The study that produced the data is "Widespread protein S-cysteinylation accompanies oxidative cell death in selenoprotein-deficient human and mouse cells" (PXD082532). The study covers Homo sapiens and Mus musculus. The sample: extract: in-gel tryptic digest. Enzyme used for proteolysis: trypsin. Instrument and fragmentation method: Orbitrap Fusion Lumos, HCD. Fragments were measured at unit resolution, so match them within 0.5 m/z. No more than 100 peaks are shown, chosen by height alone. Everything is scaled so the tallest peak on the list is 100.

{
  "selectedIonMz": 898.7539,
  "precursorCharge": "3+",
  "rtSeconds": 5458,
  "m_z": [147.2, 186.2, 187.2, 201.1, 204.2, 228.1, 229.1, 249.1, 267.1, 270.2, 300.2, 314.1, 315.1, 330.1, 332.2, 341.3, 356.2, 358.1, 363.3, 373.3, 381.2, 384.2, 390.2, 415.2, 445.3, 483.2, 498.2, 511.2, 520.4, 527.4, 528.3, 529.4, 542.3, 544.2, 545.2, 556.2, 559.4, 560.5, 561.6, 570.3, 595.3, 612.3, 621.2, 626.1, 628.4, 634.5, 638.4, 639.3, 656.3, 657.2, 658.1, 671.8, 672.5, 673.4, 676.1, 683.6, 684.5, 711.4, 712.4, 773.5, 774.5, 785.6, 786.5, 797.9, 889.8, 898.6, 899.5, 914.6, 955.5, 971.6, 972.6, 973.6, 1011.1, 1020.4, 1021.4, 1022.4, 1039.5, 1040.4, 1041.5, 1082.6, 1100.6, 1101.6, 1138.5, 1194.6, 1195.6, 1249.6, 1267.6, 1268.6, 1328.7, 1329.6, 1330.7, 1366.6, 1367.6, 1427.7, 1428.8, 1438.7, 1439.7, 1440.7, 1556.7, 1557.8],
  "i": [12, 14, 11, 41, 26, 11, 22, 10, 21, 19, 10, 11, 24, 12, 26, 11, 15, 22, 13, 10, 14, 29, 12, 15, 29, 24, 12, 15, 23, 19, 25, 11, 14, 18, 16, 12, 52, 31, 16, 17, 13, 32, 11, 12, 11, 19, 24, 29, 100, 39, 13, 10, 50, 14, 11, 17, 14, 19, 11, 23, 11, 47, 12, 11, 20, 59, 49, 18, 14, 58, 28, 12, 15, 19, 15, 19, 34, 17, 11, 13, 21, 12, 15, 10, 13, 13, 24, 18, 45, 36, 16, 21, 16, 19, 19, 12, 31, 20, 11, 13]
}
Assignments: y1 +K at 147.2, y2 +G at 204.2, y3 +Q at 332.2, y4 +L at 445.3, y5 +N at 559.4, y6 +I at 672.5, y7 +L at 785.6, y8 +E at 914.6, y9 +G at 971.6, y10 +E at 1100.6, y11 +C(nem) at 1328.7, y12 +V at 1427.7, y13 +E at 1556.7, b2 +EH at 267.1, b3 +N at 381.2, b4 +F at 528.3, b5 +Q at 656.3, b9 at 1039.5, b9²⁺ at 520.4, b10 +V at 1138.5, b11 +E at 1267.6, b11²⁺ at 634.5, b12 +V at 1366.6, b13²⁺ +C(nem) at 797.9, b16²⁺ +EGE at 955.5, y2-H2O at 186.2, y10-H2O at 1082.6, b2-H2O at 249.1, b4-NH3 at 511.2, b5-NH3 at 639.3, b9-NH3 at 1022.4, b11-H2O at 1249.6, b4 isotope at 529.4, b5 isotope at 657.2, y6 isotope at 673.4, y7 isotope at 786.5, y9 isotope at 972.6, b9 isotope at 1040.4, y10 isotope at 1101.6, b11 isotope at 1268.6, y11 isotope at 1329.6, b12 isotope at 1367.6, y12 isotope at 1428.8, y13 isotope at 1557.8
Top hit: EHNFQPGDNVEVC(nem)EGELINLQGK - firm
Calculated mass: 2693.2391 Da | Error: +0.3 ppm | Explained intensity: 52% | Backbone bonds with an ion: 18 of 22 | Stretches of unproven order: E1-H2, P6-N9